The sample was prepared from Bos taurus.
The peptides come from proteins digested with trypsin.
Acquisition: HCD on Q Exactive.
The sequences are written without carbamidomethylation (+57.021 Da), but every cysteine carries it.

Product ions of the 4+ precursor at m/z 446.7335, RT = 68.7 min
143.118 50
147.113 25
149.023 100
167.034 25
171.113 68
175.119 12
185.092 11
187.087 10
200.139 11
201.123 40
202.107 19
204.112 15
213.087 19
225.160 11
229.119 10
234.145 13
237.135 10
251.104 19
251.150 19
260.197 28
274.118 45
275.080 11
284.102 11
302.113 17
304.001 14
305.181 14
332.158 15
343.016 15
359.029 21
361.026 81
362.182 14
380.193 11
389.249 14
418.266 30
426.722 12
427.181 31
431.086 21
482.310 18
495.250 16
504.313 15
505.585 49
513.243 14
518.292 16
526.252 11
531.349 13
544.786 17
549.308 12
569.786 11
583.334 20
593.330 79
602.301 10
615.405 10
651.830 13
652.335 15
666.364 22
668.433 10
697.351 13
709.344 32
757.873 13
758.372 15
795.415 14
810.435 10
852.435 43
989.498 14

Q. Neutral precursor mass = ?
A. 1782.905 Da, the result of (m/z minus 1.00728) times 4.

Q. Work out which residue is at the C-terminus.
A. Lysine (K)

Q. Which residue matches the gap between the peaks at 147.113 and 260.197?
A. Gap of 113.084 observed, consistent with residue mass 113.084 for leucine or isoleucine (L/I).

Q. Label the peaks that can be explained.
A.
  171.113 b2
  143.118 a2
  505.585 y13+++
  852.435 y7
  709.344 y12++
  427.181 int(PDVD)
  260.197 y2
  147.113 y1
  583.334 y4
  544.786 y9++
  495.250 b10++
  758.372 y13++ 13C
  652.335 y11++ 13C
  989.498 b10
  795.415 b8
  651.830 y11++
  757.873 y13++
  426.722 y7++
  526.252 int(PDVDV)
  602.301 y10++

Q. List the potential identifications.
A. VAVPDVDVHGPDWHLK (prob. 99%)